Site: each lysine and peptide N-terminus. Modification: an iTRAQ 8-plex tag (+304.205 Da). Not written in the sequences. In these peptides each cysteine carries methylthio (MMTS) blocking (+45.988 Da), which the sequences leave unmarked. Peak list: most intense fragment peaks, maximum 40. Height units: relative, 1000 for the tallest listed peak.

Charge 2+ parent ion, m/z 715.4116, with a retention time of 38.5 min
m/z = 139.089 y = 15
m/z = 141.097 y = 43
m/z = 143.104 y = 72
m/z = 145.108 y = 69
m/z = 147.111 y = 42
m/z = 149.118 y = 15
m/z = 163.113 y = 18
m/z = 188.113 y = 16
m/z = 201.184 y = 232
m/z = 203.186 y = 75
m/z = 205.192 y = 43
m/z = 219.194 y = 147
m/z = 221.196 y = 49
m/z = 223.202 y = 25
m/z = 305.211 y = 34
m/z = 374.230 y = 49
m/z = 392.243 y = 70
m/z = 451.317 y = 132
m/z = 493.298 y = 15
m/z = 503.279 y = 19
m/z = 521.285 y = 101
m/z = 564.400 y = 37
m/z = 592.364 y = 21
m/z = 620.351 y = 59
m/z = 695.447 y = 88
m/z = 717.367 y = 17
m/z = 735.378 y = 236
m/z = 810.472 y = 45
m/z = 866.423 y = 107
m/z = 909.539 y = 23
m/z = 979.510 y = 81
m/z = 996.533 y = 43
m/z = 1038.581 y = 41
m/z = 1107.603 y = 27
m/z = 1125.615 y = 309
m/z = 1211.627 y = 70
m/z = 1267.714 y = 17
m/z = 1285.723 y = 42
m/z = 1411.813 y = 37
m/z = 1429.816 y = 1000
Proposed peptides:
- SEVDMLK | almost certain
PTMs: only the fixed ones | Elemental formula: C48[13C]14H108N14[15N]2O19S | Theoretical neutral mass: 1428.8108 Da | Mass error: -1.5 ppm | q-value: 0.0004 | Measured neutral mass: 1428.809 Da
Fragment ions:
parent 1429.816
b4 735.378
y1 451.317
b5 866.423
b2 521.285
y3 695.447
b6 979.510
b1 392.243
b3 620.351
y4 810.472
y6 1038.581
y2 564.400
whole tag 305.211
y5 909.539
a3 592.364
b2-18 503.279
b4-18 717.367
a2 493.298

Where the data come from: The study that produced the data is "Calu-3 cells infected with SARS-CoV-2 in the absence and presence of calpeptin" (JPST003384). Organism of origin: Homo sapiens. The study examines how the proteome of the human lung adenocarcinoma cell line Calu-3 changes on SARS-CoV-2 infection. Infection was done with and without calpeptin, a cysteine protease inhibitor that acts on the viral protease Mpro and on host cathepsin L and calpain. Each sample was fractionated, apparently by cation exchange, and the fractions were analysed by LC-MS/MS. Recorded for this sample: strain: Calu-3; material: cells. The protease used was trypsin. Mass spectrometer used: TripleTOF 5600.